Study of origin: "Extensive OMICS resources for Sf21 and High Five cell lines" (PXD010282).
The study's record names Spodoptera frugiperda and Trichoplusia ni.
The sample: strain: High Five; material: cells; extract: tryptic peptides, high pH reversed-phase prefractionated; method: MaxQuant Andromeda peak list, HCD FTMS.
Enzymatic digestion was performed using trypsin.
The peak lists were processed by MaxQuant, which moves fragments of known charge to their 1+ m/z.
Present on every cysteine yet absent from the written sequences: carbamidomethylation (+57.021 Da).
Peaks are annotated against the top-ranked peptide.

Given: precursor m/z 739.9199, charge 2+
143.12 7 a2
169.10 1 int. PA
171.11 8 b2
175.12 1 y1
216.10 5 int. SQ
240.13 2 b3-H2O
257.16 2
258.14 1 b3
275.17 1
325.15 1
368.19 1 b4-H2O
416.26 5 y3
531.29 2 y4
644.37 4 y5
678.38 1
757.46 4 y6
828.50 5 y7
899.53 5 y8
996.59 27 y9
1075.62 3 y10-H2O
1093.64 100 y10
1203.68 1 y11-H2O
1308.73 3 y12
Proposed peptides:
* AVSQPPAALLDLQR (0.99)
Modified residues: none | Mass error: -0.0 ppm | Cleavages seen: 11 of 13 | From protein: Transcription elongation regulator 1 isoform X1 (LOC113507925, A0A7E5X0I1) | Species: Trichoplusia ni | Precursor neutral mass: 1477.825 Da | Order taken from the database: A1-V2, L12-Q13